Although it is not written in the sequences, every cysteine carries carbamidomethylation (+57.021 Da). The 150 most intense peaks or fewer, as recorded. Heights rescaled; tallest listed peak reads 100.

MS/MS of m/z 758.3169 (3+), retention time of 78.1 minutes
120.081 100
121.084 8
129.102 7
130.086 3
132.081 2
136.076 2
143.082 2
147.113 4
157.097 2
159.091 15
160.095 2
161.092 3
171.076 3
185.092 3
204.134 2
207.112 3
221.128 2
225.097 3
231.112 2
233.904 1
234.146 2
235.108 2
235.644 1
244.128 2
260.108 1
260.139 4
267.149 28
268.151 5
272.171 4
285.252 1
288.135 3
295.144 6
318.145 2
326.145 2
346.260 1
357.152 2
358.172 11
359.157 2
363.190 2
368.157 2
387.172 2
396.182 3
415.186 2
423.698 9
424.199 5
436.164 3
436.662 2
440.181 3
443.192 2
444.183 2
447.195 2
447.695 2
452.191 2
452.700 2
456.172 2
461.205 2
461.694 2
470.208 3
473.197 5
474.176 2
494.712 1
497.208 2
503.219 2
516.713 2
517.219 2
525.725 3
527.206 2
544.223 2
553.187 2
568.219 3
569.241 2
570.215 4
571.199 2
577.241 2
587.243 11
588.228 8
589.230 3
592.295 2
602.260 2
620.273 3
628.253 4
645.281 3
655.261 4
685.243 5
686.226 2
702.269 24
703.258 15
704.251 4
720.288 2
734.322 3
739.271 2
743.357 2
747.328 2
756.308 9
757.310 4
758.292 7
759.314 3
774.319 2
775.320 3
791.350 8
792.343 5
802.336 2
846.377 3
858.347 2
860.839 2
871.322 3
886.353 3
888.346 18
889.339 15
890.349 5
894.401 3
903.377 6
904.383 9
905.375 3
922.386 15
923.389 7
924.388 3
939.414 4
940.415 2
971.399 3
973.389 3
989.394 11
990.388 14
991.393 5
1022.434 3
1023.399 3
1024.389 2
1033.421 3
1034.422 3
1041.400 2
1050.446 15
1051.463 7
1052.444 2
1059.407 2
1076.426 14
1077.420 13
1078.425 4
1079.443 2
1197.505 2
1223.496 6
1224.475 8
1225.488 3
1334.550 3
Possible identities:
#1 FFTSHNGMQFSTWDNDND[-18.0106]K, favoured, 80%
#2 FFTSHNGMQFSTWDND[-18.0106]NDK, outside chance, 5%
The doubt is over which residue is modified.
Source protein: Fibrinogen gamma chain (FGG, P02679); Residues: 329-347; Protein's organism: Homo sapiens
Interpreted peaks (best match): 120.08 [imm F], 121.08 [imm F iso1], 129.10 [y1-H2O], 130.09 [y1-NH3], 147.11 [y1], 159.09 [imm W], 160.10 [imm W iso1], 171.08 [y3-NH3++], 207.11 [int. FS-CO], 225.10 [int. SH], 235.11 [int. FS], 244.13 [y2], 260.11 [int. MQ], 260.14 [int. TW-CO], 267.15 [a2], 268.15 [a2 iso1], 288.14 [int. TW], 295.14 [b2], 326.15 [int. TSH], 358.17 [y3], 359.16 [b6-NH3++], 387.17 [b7-H2O++], 396.18 [b7++], 436.16 [y7-NH3++], 436.66 [y7-NH3++ iso1], 456.17 [y4-NH3], 461.69 [b8++], 473.20 [y4], 517.22 [b9-NH3++], 525.73 [b9++], 570.22 [y5-NH3], 587.24 [y5], 685.24 [y6-NH3], 702.27 [y6], 734.32 [b6], 774.32 [b7-NH3], 791.35 [b7], 871.32 [y7-NH3], 888.35 [y7], 904.38 [b8-H2O], 922.39 [b8], 923.39 [b8 iso1], 924.39 [b8 iso2], 989.39 [y8], 1033.42 [b9-NH3], 1034.42 [b9-NH3 iso1], 1050.45 [b9], 1059.41 [y9-NH3], 1076.43 [y9], 1077.42 [y9 iso1], 1078.43 [y9 iso2], 1197.51 [b10], 1223.50 [y10]

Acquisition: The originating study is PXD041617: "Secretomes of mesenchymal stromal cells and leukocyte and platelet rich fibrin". This sample is of Homo sapiens origin. The proteins underwent trypsin digestion. Mass spectrometer LTQ Orbitrap Elite, fragmentation HCD.